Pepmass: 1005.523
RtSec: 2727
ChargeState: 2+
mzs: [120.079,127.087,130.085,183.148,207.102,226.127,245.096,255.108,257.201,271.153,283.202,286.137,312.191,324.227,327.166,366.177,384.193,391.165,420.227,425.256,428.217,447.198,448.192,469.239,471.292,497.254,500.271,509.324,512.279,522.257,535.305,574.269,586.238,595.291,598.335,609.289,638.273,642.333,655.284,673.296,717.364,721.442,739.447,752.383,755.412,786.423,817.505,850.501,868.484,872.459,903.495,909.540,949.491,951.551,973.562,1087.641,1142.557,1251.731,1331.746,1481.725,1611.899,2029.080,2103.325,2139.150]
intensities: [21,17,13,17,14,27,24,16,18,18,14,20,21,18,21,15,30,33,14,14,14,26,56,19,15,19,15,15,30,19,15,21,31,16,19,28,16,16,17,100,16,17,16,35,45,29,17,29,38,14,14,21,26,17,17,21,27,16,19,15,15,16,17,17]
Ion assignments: 312.19 is b3, 324.23 is PLL internal, 327.17 is y3-CH4SO, 391.17 is y3, 673.30 is y6, 755.41 is b7
Peptide call: TPLLMQALPMGALPQGPM(ox)Q
Match confidence: fairly high, 90%
Modifications: oxidation on M18 | Elemental formula: C88H148N22O25S3 | Cleavages seen: 4 of 18 | Protein's organism: Homo sapiens

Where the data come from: The specimen is from Homo sapiens. The sample: run type: fraction series; strain: IHW09043; material: HLA-homozygous B lymphoblastoid cells; medium: RPMI with 15% fetal bovine serum and sodium pyruvate; extract: HLA-DQ-bound peptides (SPVL3 antibody affinity eluate); fraction: RP-HPLC fraction 26. Digestion: none; peptides measured without protease treatment. Run on TripleTOF 5600.